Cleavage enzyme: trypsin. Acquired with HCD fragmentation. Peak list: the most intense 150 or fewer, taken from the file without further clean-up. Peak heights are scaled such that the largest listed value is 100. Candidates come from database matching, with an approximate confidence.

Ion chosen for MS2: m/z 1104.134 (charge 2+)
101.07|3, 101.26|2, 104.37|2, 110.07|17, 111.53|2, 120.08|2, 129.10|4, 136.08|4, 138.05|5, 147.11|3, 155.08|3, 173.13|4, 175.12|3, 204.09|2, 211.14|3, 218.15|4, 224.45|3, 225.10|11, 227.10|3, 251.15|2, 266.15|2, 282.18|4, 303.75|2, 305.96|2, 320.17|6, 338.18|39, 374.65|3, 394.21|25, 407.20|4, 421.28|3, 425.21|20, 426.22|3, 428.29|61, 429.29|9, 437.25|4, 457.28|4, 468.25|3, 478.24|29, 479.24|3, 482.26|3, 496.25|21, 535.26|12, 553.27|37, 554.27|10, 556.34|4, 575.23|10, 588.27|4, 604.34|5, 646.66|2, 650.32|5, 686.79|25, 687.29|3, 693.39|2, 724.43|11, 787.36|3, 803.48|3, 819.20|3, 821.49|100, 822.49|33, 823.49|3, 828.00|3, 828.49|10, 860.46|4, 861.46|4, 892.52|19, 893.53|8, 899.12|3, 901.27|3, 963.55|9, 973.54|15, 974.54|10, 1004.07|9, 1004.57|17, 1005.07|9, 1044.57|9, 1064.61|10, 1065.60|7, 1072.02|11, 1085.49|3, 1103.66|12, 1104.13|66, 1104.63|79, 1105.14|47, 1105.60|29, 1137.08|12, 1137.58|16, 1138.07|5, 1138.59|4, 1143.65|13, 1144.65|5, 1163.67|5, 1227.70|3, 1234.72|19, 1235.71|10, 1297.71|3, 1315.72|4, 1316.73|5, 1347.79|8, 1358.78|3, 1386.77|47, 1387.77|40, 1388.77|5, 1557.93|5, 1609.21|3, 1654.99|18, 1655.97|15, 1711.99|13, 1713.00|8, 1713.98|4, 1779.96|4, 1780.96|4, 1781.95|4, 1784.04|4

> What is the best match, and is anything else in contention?
SLHSAGPPLLAVTAAPPAQPLAK
Confidence in the match: 99%

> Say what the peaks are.
101.07 immonium Q, 110.07 immonium H, 129.10 y1-H2O, 147.11 y1, 155.08 int(GP), 173.13 a2, 211.14 int(PL), 218.15 y2, 225.10 int(HS), 251.15 int(LH), 266.15 int(APP), 282.18 int(PLA), 320.17 b3-H2O, 338.18 b3, 394.21 int(PPAQ), 407.20 b4-H2O, 421.28 int(PPLL), 425.21 b4, 426.22 b4 isotope, 428.29 y4, 429.29 y4 isotope, 478.24 b5-H2O, 479.24 b5-H2O isotope, 496.25 b5, 535.26 b6-H2O, 553.27 b6, 554.27 b6 isotope, 556.34 y5, 604.34 int(PPAQPL), 650.32 b7, 724.43 y7, 821.49 y8, 822.49 y8 isotope, 823.49 y8 2nd isotope, 828.00 y17++, 860.46 b9, 861.46 b9 isotope, 892.52 y9, 893.53 y9 isotope, 963.55 y10, 973.54 b10, 974.54 b10 isotope, 1004.07 y21++, 1004.57 y21++ isotope, 1005.07 y21++ 2nd isotope, 1044.57 b11, 1064.61 y11, 1104.13 p++, 1104.63 p++ isotope, 1105.14 p++ 2nd isotope, 1143.65 b12, 1144.65 b12 isotope, 1163.67 y12, 1234.72 y13, 1297.71 b14-H2O, 1315.72 b14, 1316.73 b14 isotope, 1347.79 y14, 1358.78 a15, 1386.77 b15, 1387.77 b15 isotope, 1388.77 b15 2nd isotope, 1557.93 y16, 1654.99 y17, 1779.96 b19, 1780.96 b19 isotope, 1781.95 b19 2nd isotope

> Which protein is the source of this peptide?
Bromodomain-containing protein 2 (BRD2, P25440), residues 253 to 275.